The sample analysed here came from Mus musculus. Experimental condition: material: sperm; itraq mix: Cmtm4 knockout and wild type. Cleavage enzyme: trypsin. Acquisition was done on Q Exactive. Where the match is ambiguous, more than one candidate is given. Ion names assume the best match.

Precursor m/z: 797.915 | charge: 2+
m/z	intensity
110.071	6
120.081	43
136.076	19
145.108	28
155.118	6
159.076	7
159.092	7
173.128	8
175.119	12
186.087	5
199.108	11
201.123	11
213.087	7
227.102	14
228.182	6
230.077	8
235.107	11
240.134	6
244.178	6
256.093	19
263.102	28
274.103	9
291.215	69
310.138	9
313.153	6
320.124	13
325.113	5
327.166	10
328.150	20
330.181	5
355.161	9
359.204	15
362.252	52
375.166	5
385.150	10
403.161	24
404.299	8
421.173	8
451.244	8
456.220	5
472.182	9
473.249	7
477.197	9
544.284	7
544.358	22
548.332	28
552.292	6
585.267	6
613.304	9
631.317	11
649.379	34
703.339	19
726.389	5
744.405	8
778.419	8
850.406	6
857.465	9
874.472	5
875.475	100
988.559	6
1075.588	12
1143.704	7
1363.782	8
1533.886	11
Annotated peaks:
y1 +K(+144.10): 291.215
y2 +A: 362.252
y3 +W: 548.332
y4 +T: 649.379
y5 +E: 778.419
y6 +P: 875.475
y7 +I: 988.559
y8 +S: 1075.588
b2 +FD: 263.102
b3 +G: 320.124
b4 +T: 421.173
y6-H2O: 857.465
b4-H2O: 403.161
a2: 235.107
internal GT: 159.076
internal TV-CO: 173.128
internal PE-CO: 199.108
internal TV: 201.123
internal PE: 227.102
internal DGT-H2O: 256.093
internal DGT: 274.103
internal PET-H2O: 310.138
internal PET: 328.150
internal PETWA: 585.267
immonium F: 120.081
immonium W: 159.092
cleaved tag: 145.108
Candidate: FDGTVSIPETWAK(+144.10)
ID confidence: 99%
Molecular formula: C71[13C]3H111N16[15N]O22; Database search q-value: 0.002; Organism: Mus musculus; Measured neutral mass: 1593.815 Da